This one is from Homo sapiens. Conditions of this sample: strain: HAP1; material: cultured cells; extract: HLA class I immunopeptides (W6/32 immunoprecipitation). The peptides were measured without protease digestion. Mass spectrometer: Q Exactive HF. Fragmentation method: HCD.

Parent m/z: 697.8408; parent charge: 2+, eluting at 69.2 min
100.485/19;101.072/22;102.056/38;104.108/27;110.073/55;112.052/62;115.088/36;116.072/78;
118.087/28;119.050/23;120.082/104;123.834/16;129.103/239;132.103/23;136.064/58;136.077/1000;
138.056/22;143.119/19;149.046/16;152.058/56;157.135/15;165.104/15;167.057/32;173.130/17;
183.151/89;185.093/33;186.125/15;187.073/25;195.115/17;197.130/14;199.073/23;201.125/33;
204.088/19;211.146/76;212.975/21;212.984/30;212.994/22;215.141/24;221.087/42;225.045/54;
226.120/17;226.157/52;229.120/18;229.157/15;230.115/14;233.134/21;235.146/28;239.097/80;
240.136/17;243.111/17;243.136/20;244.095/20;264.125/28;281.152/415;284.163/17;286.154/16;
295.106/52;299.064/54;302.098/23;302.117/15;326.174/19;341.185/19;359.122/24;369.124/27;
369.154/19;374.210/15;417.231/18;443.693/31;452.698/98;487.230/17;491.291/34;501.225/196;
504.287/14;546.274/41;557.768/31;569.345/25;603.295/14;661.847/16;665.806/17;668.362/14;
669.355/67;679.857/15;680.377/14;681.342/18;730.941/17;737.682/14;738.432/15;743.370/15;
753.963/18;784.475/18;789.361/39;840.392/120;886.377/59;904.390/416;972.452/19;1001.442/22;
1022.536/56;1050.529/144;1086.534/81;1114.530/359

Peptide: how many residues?
It has 12 residues.

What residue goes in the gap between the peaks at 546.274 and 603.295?
Gap of 57.021 observed, consistent with residue mass 57.021 for glycine (G).

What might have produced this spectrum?
* RM(ox)LEGGEDPLYV (prob. 99%)

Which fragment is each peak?
136.077: imm Y | 904.390: b8 | 281.152: y2 | 1114.530: b10 | 501.225: b9(2+) | 1050.529: b10-64 | 840.392: b8-64 | 452.698: b8(2+) | 183.151: int(PL-28) | 1086.534: a10 | 211.146: int(PL) | 886.377: b8-18 | 546.274: b4 | 789.361: b7 | 102.056: imm E | 491.291: y4 | 443.693: b8-18(2+) | 557.768: b10(2+) | 118.087: y1 | 187.073: int(EG) | 215.141: int(LE-28) | 359.122: int(GGED) | 302.098: int(GED) | 1001.442: b9 | 243.136: int(LE) | 244.095: int(EGG) | 326.174: int(DPL) | 417.231: b3 | 374.210: int(PLY) | 603.295: b5

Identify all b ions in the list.
b3, b4, b5, b7, b8, b9 and b10.

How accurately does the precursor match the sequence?
The calculated m/z is 697.8347, so the error is +8.8 ppm.

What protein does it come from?
ATPase WRNIP1 (WRNIP1, Q96S55), residues 524 to 535.